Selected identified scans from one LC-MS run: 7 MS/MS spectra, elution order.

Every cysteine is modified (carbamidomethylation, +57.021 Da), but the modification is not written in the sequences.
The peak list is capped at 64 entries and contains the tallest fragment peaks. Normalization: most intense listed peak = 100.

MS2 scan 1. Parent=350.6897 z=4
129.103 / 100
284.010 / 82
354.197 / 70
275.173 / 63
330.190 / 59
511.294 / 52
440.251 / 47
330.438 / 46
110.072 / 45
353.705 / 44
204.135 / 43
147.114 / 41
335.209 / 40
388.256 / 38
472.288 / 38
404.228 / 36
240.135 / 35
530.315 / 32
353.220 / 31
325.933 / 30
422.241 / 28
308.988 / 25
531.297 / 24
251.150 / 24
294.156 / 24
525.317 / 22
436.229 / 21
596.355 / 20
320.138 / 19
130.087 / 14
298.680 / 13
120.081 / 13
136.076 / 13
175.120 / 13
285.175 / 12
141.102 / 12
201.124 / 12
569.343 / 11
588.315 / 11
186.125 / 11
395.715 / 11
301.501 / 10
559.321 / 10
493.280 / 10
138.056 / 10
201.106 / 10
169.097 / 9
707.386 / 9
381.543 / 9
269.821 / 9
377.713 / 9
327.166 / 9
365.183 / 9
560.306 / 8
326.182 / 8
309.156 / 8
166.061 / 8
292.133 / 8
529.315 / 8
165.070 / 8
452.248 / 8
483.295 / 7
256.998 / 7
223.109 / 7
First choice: EKLSAM(+15.99)QAHLAGK
Probability correct: 99%
Error: +0.5 ppm
From protein: Forkhead box protein P3 (FOXP3, Q9BZS1)
Protein positions: 251-263
Organism: Homo sapiens
Fragment ions: 147.11 (y1 +K) | 204.14 (y2 +G) | 275.17 (y3 +A) | 388.26 (y4 +L) | 525.32 (y5 +H) | 596.36 (y6 +A) | 298.68 (y6²⁺) | 436.23 (y8²⁺ +M(+15.99)Q) | 381.54 (y11³⁺ +LSA) | 129.10 (y1-H2O) | 130.09 (y1-NH3) | 186.13 (y2-H2O) | 707.39 (y7-NH3) | 404.23 (y8-CH4SO²⁺) | 240.14 (b2-H2O) | 353.22 (b3-H2O) | 440.25 (b4-H2O) | 511.29 (b5-H2O) | 110.07 (H immonium)

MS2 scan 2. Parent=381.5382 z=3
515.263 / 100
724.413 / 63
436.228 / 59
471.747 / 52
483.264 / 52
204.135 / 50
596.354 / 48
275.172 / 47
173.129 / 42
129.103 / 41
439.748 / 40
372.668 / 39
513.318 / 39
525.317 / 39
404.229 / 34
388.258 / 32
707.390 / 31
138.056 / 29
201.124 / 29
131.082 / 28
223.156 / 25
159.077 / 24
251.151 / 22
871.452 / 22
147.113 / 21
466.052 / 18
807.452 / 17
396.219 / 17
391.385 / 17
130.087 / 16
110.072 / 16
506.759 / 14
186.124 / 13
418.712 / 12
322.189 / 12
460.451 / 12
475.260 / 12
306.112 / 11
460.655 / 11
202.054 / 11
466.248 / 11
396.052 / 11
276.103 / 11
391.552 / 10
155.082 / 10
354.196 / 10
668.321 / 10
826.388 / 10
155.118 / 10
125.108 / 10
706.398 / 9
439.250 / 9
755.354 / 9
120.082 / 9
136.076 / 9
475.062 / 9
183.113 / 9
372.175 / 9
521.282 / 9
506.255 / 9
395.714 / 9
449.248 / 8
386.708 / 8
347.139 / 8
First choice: LSAM(+15.99)QAHLAGK
Probability correct: 99%
Error: +1.2 ppm
From protein: Forkhead box protein P3 (FOXP3, Q9BZS1)
Protein positions: 253-263
Organism: Homo sapiens
Fragment ions: 147.11 (y1 +K) | 204.14 (y2 +G) | 275.17 (y3 +A) | 388.26 (y4 +L) | 525.32 (y5 +H) | 596.35 (y6 +A) | 724.41 (y7 +Q) | 871.45 (y8 +M(+15.99)) | 436.23 (y8²⁺) | 471.75 (y9²⁺ +A) | 515.26 (y10²⁺ +S) | 201.12 (b2 +LS) | 755.35 (b7) | 129.10 (y1-H2O) | 130.09 (y1-NH3) | 186.12 (y2-H2O) | 707.39 (y7-NH3) | 354.20 (y7-NH3²⁺) | 807.45 (y8-CH4SO) | 404.23 (y8-CH4SO²⁺) | 439.75 (y9-CH4SO²⁺) | 483.26 (y10-CH4SO²⁺) | 506.26 (y10-H2O²⁺) | 183.11 (b2-H2O) | 173.13 (a2) | 131.08 (internal-SA-CO) | 159.08 (internal-SA) | 223.16 (internal-HL-CO) | 251.15 (internal-HL) | 276.10 (internal-M(+15.99)Q) | 306.11 (internal-SAM(+15.99)) | 322.19 (internal-AHL) | 347.14 (internal-AM(+15.99)Q) | 110.07 (H immonium)

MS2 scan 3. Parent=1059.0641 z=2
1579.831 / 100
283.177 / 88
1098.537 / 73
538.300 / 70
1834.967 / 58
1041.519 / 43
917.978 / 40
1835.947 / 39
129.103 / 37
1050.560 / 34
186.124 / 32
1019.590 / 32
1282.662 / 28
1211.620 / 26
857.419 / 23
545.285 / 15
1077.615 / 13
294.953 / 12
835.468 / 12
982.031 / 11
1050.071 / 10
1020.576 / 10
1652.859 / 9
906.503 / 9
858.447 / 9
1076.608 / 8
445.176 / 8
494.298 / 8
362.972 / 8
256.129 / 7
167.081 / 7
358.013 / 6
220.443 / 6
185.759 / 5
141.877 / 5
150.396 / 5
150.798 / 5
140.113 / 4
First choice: PGKPSAPSLALGPSPGASPSWR
Probability correct: 90%
Error: +3.4 ppm
From protein: Forkhead box protein P3 (FOXP3, Q9BZS1)
Protein positions: 6-27
Organism: Homo sapiens
Fragment ions: 545.29 (y4) | 857.42 (y8) | 1041.52 (y10 +PS) | 1098.54 (y11 +G) | 1211.62 (y12 +L) | 1282.66 (y13 +A) | 1579.83 (y16 +PSL) | 1834.97 (y19 +PSA) | 917.98 (y19²⁺) | 982.03 (y20²⁺ +K) | 283.18 (b3 +PGK) | 538.30 (b6 +PSA) | 835.47 (b9 +PSL) | 906.50 (b10 +A) | 1019.59 (b11 +L) | 1076.61 (b12 +G) | 1652.86 (b19-NH3) | 1050.07 (parent-H2O²⁺) | 1050.56 (parent-NH3²⁺) | 186.12 (internal-GK) | 256.13 (internal-PSA)

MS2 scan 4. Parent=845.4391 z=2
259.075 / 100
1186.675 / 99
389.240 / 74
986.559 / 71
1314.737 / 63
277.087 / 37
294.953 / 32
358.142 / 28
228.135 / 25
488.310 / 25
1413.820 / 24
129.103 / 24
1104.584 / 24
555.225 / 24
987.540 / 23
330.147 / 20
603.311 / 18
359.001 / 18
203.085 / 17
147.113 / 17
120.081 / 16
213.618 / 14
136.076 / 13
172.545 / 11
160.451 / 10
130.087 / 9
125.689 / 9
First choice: EM(+15.99)VQSLEQQLVLEK
Probability correct: 99%
Error: -1.1 ppm
From protein: Forkhead box protein P3 (FOXP3, Q9BZS1)
Protein positions: 237-250
Organism: Homo sapiens
Fragment ions: 147.11 (y1 +K) | 389.24 (y3 +LE) | 488.31 (y4 +V) | 986.56 (y8) | 1186.68 (y10 +SL) | 1314.74 (y11 +Q) | 1413.82 (y12 +V) | 277.09 (b2 +EM(+15.99)) | 129.10 (y1-H2O) | 130.09 (y1-NH3) | 259.08 (b2-H2O) | 358.14 (b3-H2O) | 228.14 (internal-VQ)

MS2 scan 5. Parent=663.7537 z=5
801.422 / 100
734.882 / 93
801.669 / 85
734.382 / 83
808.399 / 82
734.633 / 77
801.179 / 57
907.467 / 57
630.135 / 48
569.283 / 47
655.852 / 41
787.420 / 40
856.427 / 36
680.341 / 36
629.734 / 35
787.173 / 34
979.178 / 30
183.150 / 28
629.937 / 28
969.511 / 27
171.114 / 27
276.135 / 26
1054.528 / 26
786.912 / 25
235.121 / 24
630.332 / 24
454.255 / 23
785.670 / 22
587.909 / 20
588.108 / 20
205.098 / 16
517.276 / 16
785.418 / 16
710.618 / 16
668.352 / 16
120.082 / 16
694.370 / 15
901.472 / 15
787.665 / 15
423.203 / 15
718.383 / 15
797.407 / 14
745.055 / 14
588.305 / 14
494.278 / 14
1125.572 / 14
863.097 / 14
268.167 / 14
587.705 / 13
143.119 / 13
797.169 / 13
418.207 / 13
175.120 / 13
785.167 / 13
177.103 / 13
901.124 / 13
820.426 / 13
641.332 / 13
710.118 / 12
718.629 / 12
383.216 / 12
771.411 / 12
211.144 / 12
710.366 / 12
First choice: LGPLPHLQALLQDRPHFM(+15.99)HQLSTVDAHAR
Probability correct: 90%
Error: +2.0 ppm
From protein: Forkhead box protein P3 (FOXP3, Q9BZS1)
Protein positions: 86-114
Organism: Homo sapiens
Fragment ions: 175.12 (y1 +R) | 383.22 (y3 +HA) | 454.26 (y4 +A) | 569.28 (y5 +D) | 668.35 (y6 +V) | 856.43 (y8 +ST) | 969.51 (y9 +L) | 863.10 (y22³⁺) | 629.73 (y27⁵⁺) | 171.11 (b2 +LG) | 268.17 (b3 +P) | 694.37 (b18³⁺) | 276.14 (y5-H2O²⁺) | 143.12 (a2) | 120.08 (F immonium) | 629.94 (y27⁵⁺ M+1) | 630.14 (y27⁵⁺ M+2) | 630.33 (y27⁵⁺ M+3)

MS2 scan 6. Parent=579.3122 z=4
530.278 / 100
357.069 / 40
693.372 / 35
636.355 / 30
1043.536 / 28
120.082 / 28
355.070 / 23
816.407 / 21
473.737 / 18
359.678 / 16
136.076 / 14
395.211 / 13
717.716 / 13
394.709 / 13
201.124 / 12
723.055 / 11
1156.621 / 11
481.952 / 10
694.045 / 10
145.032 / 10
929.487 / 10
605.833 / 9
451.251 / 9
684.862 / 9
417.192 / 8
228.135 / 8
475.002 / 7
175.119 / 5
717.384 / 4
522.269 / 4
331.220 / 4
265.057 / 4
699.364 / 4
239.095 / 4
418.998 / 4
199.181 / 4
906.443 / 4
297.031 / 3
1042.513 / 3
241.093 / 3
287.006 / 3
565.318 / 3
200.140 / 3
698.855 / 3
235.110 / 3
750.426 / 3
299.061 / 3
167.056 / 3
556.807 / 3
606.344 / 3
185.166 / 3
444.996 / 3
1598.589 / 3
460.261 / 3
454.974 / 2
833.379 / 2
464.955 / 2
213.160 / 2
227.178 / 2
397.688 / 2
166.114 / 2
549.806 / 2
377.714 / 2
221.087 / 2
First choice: FSVRYYLNLVLIDEEERR
Probability correct: 99%
Error: +3.4 ppm
From protein: Vacuolar protein sorting-associated protein 26B (VPS26B, Q4G0F5)
Protein positions: 266-283
Organism: Homo sapiens
Fragment ions: 175.12 (y1 +R) | 331.22 (y2 +R) | 166.11 (y2²⁺) | 460.26 (y3 +E) | 359.68 (y5²⁺ +EE) | 833.38 (y6 +D) | 417.19 (y6²⁺) | 473.74 (y7²⁺ +I) | 530.28 (y8²⁺ +L) | 636.36 (y10²⁺ +LV) | 693.37 (y11²⁺ +N) | 694.05 (y16³⁺) | 723.06 (y17³⁺ +S) | 235.11 (b2 +FS) | 816.41 (b6) | 929.49 (b7 +L) | 1043.54 (b8 +N) | 522.27 (b8²⁺) | 1156.62 (b9 +L) | 1042.51 (y8-NH3) | 684.86 (y11-NH3²⁺) | 185.17 (internal-LV-CO) | 199.18 (internal-LI-CO) | 200.14 (internal-LN-CO) | 213.16 (internal-LV) | 227.18 (internal-LI) | 228.14 (internal-LN) | 120.08 (F immonium) | 136.08 (Y immonium)

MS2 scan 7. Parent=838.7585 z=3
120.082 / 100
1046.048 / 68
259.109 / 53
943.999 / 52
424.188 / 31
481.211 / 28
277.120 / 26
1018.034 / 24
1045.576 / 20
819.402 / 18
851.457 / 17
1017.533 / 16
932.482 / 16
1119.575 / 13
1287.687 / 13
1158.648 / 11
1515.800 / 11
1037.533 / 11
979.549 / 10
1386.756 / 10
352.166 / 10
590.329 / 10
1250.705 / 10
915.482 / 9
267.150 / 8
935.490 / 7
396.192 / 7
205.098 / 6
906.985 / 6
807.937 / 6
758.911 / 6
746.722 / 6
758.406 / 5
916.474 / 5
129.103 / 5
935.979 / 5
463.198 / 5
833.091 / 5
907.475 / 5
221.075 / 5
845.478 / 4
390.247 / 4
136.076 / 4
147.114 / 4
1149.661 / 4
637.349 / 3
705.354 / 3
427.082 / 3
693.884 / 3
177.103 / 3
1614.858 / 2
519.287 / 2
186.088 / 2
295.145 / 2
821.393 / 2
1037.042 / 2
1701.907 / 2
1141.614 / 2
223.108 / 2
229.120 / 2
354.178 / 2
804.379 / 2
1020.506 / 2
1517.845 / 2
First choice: (+42.01)-SFFGFGQSVEVEILLNDAESRK
Probability correct: 99%
Error: +3.9 ppm
From protein: Vacuolar protein sorting-associated protein 26B (VPS26B, Q4G0F5)
Protein positions: 2-23
Organism: Homo sapiens
Fragment ions: 147.11 (y1 +K) | 390.25 (y3 +SR) | 519.29 (y4 +E) | 590.33 (y5 +A) | 705.35 (y6 +D) | 819.40 (y7 +N) | 932.48 (y8 +L) | 1045.58 (y9 +L) | 1158.65 (y10 +I) | 1287.69 (y11 +E) | 1386.76 (y12 +V) | 693.88 (y12²⁺) | 1515.80 (y13 +E) | 758.41 (y13²⁺) | 1614.86 (y14 +V) | 807.94 (y14²⁺) | 1701.91 (y15 +S) | 851.46 (y15²⁺) | 915.48 (y16²⁺ +Q) | 944.00 (y17²⁺ +G) | 1017.53 (y18²⁺ +F) | 1046.05 (y19²⁺ +G) | 1119.58 (y20²⁺ +F) | 746.72 (y20³⁺) | 277.12 (b2 +(+42.01)-SF) | 424.19 (b3 +F) | 481.21 (b4 +G) | 129.10 (y1-H2O) | 1141.61 (y10-NH3) | 906.99 (y16-NH3²⁺) | 935.49 (y17-NH3²⁺) | 1037.04 (y19-H2O²⁺) | 1037.53 (y19-NH3²⁺) | 259.11 (b2-H2O) | 463.20 (b4-H2O) | 396.19 (a3) | 833.09 (parent-NH3³⁺) | 177.10 (internal-FG-CO) | 186.09 (internal-GQ) | 205.10 (internal-FG) | 229.12 (internal-VE) | 267.15 (internal-FF-CO) | 295.15 (internal-FF) | 352.17 (internal-FFG) | 120.08 (F immonium) | 758.91 (y13²⁺ M+1) | 1018.03 (y18²⁺ M+1)

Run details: Taxonomy: Homo sapiens. The digestion used trypsin. Ion dissociation was performed by HCD.